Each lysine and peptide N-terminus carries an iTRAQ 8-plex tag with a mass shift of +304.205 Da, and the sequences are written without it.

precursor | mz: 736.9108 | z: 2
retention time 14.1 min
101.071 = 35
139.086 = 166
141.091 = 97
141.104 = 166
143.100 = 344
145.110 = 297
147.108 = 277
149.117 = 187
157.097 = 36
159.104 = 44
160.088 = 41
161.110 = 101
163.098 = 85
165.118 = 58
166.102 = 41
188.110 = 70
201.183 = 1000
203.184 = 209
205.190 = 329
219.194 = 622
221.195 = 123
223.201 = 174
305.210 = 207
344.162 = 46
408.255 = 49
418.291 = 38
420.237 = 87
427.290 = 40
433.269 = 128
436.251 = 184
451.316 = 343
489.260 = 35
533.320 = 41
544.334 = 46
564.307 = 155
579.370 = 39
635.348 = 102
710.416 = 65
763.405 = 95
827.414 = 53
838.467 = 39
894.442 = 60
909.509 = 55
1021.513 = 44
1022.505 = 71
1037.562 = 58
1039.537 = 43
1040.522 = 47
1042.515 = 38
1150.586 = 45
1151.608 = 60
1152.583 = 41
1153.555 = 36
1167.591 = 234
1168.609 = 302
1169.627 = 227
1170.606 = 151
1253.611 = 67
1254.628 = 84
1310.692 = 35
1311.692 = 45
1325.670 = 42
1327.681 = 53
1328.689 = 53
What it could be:
#1 MQAQMQK 0.99
Formula: C48[13C]14H109N17[15N]2O17S2
Share of listed intensity explained: 19%
Cleavages seen: 6 of 6
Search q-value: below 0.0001
Residues whose order the peaks leave open: none
Fragment assignments:
101.071 = 35 <Q immonium>
139.086 = 166 <unknown>
141.091 = 97 <unknown>
141.104 = 166 <unknown>
143.100 = 344 <unknown>
145.110 = 297 <unknown>
147.108 = 277 <unknown>
149.117 = 187 <unknown>
157.097 = 36 <unknown>
159.104 = 44 <unknown>
160.088 = 41 <unknown>
161.110 = 101 <unknown>
163.098 = 85 <unknown>
165.118 = 58 <unknown>
166.102 = 41 <unknown>
188.110 = 70 <unknown>
201.183 = 1000 <unknown>
203.184 = 209 <unknown>
205.190 = 329 <unknown>
219.194 = 622 <unknown>
221.195 = 123 <unknown>
223.201 = 174 <unknown>
305.210 = 207 <cleaved tag>
344.162 = 46 <unknown>
408.255 = 49 <a1>
418.291 = 38 <unknown>
420.237 = 87 <unknown>
427.290 = 40 <unknown>
433.269 = 128 <unknown>
436.251 = 184 <b1>
451.316 = 343 <y1>
489.260 = 35 <unknown>
533.320 = 41 <unknown>
544.334 = 46 <unknown>
564.307 = 155 <b2>
579.370 = 39 <y2>
635.348 = 102 <b3>
710.416 = 65 <y3>
763.405 = 95 <b4>
827.414 = 53 <unknown>
838.467 = 39 <y4>
894.442 = 60 <b5>
909.509 = 55 <y5>
1021.513 = 44 <unknown>
1022.505 = 71 <b6>
1037.562 = 58 <y6>
1039.537 = 43 <unknown>
1040.522 = 47 <unknown>
1042.515 = 38 <unknown>
1150.586 = 45 <unknown>
1151.608 = 60 <unknown>
1152.583 = 41 <unknown>
1153.555 = 36 <unknown>
1167.591 = 234 <unknown>
1168.609 = 302 <unknown>
1169.627 = 227 <unknown>
1170.606 = 151 <unknown>
1253.611 = 67 <unknown>
1254.628 = 84 <unknown>
1310.692 = 35 <unknown>
1311.692 = 45 <unknown>
1325.670 = 42 <unknown>
1327.681 = 53 <unknown>
1328.689 = 53 <unknown>

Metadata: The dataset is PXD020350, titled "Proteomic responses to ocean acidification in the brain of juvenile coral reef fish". The biological source of the sample is Acanthochromis polyacanthus. Recorded for this sample: material: whole brain; time: juvenile, 5 weeks old; extract: protein, tryptic peptides, SCX fractionated; mixed channels: control and elevated CO2 (short-term, long-term, inter-generational) for sensitive and tolerant parental phenotypes. Peptides were generated by digestion with trypsin. For these measurements the instrument was Q Exactive HF.